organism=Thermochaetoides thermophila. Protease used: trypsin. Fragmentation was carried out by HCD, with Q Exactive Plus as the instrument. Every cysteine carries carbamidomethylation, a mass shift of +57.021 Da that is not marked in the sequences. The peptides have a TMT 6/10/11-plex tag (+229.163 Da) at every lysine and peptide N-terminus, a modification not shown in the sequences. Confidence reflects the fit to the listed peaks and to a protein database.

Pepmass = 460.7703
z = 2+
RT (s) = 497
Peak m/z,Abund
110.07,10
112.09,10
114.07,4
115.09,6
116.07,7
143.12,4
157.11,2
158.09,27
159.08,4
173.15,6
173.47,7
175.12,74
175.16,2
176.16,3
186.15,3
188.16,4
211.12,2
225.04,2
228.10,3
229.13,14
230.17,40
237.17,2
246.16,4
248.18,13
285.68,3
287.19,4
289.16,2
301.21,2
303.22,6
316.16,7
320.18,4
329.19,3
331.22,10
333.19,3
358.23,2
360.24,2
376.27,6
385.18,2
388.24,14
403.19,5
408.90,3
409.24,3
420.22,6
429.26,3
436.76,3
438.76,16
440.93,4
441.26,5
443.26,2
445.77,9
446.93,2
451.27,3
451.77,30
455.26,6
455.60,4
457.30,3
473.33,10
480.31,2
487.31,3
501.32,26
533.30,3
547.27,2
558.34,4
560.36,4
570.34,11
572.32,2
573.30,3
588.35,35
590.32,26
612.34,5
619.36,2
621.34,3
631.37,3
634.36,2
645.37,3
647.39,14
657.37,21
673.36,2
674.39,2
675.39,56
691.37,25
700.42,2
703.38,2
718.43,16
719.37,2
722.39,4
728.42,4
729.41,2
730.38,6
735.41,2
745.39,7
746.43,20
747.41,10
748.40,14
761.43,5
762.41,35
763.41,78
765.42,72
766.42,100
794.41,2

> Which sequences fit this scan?
TGLSSAR
ID confidence: 99%

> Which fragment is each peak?
175.12: y1
246.16: y2
333.19: y3
420.22: y4
533.30: y5
590.32: y6
331.22: b1
388.24: b2
501.32: b3
588.35: b4
675.39: b5
157.11: y1-H2O
158.09: y1-NH3
229.13: y2-NH3
316.16: y3-NH3
403.19: y4-NH3
572.32: y6-H2O
573.30: y6-NH3
570.34: b4-H2O
657.37: b5-H2O
303.22: a1
360.24: a2
473.33: a3
560.36: a4
647.39: a5
451.77: prec-H2O^2
112.09: R-NH3 immonium
230.17: intact tag